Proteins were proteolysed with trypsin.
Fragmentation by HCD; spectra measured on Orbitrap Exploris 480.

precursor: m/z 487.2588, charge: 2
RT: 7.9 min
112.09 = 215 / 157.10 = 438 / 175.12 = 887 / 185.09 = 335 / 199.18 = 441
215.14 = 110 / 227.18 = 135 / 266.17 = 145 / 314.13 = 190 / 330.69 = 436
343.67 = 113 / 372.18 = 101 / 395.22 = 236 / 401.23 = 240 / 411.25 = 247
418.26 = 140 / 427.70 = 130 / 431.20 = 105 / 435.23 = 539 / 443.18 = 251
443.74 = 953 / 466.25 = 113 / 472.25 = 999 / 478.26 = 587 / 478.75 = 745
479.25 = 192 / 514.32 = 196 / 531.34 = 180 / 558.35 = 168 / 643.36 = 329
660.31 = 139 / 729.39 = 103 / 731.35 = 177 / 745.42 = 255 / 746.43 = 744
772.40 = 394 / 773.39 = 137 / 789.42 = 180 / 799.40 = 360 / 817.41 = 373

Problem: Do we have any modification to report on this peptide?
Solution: No modifications to list.

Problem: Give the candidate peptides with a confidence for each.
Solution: SPEEISRR (confidence 99%)

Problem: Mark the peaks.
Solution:
Imm-R-NH3	112.09
a2+	157.10
y1+	175.12
b2+	185.09
y4++	266.17
b3+	314.13
y5++	330.69
y6++	395.22
y3-NH3+	401.23
y3+	418.26
y7-NH3++	435.23
b4+	443.18
y7++	443.74
prec-H2O++	478.26
y4-NH3+	514.32
y4+	531.34
y5-NH3+	643.36
y6-NH3+	772.40
y6+	789.42
b7+	799.40

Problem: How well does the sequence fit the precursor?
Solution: +4.3 ppm, based on a calculated m/z of 487.2567.

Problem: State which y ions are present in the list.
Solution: y1, y3, y4, y5, y6 and y7.

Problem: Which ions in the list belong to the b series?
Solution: b2, b3, b4 and b7.

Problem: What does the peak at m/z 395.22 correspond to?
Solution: It is y6++ at m/z 395.22: the last 6 residues (EEISRR), charge 2+.